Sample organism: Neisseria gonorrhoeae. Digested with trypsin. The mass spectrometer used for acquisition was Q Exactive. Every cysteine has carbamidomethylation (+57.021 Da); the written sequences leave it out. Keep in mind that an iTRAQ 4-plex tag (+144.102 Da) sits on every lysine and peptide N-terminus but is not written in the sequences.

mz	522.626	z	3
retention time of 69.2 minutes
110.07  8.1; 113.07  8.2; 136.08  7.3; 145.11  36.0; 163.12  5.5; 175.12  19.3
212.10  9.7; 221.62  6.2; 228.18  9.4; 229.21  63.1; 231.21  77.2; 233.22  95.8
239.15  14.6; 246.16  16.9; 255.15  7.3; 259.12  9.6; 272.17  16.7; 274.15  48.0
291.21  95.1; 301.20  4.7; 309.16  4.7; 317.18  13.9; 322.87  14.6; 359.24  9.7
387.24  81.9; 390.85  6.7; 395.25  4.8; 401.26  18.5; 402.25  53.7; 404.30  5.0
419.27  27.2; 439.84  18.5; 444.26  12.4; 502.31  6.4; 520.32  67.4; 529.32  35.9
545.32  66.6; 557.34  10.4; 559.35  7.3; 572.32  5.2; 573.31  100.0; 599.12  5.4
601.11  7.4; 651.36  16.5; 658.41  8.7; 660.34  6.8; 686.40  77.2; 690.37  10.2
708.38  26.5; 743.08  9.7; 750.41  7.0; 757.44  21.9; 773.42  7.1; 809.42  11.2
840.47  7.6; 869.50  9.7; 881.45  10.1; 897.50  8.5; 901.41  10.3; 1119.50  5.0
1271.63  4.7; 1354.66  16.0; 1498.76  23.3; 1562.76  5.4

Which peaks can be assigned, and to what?
145.11 (intact tag) | 246.16 (a1) | 274.15 (b1) | 291.21 (y1) | 317.18 (y4-H2O++) | 359.24 (a2) | 387.24 (b2) | 401.26 (y2-H2O) | 402.25 (y2-NH3) | 419.27 (y2) | 502.31 (y3-H2O) | 520.32 (y3) | 545.32 (a3) | 573.31 (b3) | 651.36 (y4) | 658.41 (a4) | 686.40 (b4) | 690.37 (y5-H2O) | 708.38 (y5) | 757.44 (b5) | 809.42 (y6) | 840.47 (b6-H2O) | 897.50 (b7-H2O)

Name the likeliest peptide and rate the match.
ELWLATGMTQK
Chance of being right: 99%
Close rivals: -

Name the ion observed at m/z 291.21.
m/z 291.21 is identified as y1, representing the last residue (K), charge 1+.

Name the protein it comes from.
KorC (ESCNG_190008, D5K9I7), residues 61 to 71.

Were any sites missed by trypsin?
No.